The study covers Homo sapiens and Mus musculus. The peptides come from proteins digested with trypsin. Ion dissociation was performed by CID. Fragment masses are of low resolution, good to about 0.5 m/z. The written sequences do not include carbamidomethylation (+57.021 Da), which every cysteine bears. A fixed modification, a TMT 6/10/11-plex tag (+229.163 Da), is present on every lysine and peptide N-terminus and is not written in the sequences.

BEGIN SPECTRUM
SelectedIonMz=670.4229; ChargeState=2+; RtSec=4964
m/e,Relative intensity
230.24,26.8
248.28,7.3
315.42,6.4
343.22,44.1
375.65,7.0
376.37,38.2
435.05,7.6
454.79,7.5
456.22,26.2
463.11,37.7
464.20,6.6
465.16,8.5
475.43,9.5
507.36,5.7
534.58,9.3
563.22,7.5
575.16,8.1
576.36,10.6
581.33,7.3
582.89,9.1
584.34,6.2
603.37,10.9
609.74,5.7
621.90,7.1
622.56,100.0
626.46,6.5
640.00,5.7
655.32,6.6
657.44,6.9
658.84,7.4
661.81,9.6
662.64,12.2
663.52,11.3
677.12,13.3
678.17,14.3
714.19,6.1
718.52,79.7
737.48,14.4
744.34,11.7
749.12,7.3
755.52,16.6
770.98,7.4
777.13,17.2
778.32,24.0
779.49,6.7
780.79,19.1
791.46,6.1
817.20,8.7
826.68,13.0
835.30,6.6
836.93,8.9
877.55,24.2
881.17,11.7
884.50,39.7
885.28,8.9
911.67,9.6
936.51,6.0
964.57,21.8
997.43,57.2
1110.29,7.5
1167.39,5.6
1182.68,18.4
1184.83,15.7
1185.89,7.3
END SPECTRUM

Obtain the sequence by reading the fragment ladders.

For precursor m/z 670.4229 and charge 2+: neutral mass 1338.831 Da.

y series | from C-terminus | start H2O + H+ (19.018):
y1 376.37: +357.35 = K(+229.16)
y2 475.43: +99.06 = V
y3 622.56: +147.13 = F
y4 737.48: +114.92 = D
y5 884.50: +147.02 = F
y6 997.43: +112.93 = L/I
Mass difference, last y ion to MH+: 342.41 = L/I with the terminal +229.16

We read the b series from the N-terminus, starting from a proton (1.007):
b1 343.22: +342.21 = L/I with the terminal +229.16
b2 456.22: +113.00 = L/I
b3 603.37: +147.15 = F
b4 718.52: +115.15 = D
b6 964.57: +246.05 = a gap that could be D + M, or F + V, or M(+15.99) + V
Spacing between the final b ion and MH+ minus water: 357.26 = K(+229.16)

ILFDFVK, calculated mass 1338.832 Da, is the peptide that was matched. These steps cannot tell L from I.

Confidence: almost certain
Fragment assignments: 376.37 = y1; 475.43 = y2; 622.56 = y3; 737.48 = y4; 884.50 = y5; 997.43 = y6; 343.22 = b1; 456.22 = b2; 603.37 = b3; 718.52 = b4; 964.57 = b6; 315.42 = a1; 936.51 = a6